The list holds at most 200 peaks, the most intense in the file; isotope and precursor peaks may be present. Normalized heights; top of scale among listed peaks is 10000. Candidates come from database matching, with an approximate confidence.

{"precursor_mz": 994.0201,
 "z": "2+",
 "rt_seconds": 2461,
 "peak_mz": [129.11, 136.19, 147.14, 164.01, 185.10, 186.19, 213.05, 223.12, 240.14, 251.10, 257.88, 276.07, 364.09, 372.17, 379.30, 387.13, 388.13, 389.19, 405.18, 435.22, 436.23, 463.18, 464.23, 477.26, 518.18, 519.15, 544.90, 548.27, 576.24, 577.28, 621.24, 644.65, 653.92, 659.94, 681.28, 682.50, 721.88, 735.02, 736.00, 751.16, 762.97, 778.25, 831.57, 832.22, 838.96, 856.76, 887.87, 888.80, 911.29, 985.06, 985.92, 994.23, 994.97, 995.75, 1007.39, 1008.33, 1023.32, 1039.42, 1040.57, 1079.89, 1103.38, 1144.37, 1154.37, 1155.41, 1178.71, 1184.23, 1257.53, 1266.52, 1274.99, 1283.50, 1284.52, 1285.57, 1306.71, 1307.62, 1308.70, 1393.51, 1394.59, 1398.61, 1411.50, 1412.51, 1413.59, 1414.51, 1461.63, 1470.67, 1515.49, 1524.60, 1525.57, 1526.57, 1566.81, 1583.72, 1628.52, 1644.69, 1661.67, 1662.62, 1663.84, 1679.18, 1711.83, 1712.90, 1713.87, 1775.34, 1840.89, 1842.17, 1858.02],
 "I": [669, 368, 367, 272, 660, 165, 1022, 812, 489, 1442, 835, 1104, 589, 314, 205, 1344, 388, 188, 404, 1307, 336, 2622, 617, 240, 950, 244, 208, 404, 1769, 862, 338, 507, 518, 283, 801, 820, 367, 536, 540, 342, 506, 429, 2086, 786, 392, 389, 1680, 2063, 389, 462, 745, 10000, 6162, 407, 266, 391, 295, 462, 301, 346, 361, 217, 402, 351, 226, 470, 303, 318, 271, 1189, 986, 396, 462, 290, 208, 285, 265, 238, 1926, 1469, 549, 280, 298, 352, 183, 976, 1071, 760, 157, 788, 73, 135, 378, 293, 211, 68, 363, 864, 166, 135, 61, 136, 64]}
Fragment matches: 463.18: b4; 831.57: y13++; 1411.50: y11; 576.24: b5; 887.87: y14++; 1412.51: y11 iso1; 387.13: y3-H2O; 435.22: a4; 1283.50: y10; 276.07: y2; 1525.57: y12 iso1; 213.05: b2; 1284.52: y10 iso1; 1524.60: y12; 518.18: y4; 577.28: b5 iso1; 681.28: y5; 185.10: a2; 464.23: b4 iso1; 653.92: b11++; 762.97: y12++; 985.06: precursor-H2O++; 1039.42: y8; 1306.71: b11; 405.18: y3; 548.27: a5; 1154.37: y9; 911.29: y7; 1661.67: y13; 147.14: y1; 1711.83: b14; 1155.41: y9 iso1; 1040.57: y8 iso1; 1662.62: y13 iso1; 1307.62: b11 iso1; 1393.51: y11-H2O; 519.15: y4 iso1; 1644.69: y13-NH3; 1840.89: b15
Hits:
1) VILHLKEDQTEYLEEK [99%]
Chemical formula: C89H143N21O30
Mass error: -2.7 ppm
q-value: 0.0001
Stretches of unproven order: V1-I2, T10-E11

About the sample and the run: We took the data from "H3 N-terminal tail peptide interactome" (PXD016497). The sample was sourced from Xenopus laevis. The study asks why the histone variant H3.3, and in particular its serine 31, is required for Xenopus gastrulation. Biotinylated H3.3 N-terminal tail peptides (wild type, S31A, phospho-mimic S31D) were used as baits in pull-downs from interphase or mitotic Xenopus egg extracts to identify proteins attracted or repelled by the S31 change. Experimental condition: material: egg extract; extract: biotinylated H3.3 N-terminal tail peptide pull-down, streptavidin beads. The protease here was trypsin. Instrument: Orbitrap Fusion (fragmentation by HCD). Fragment tolerance: 0.5 m/z.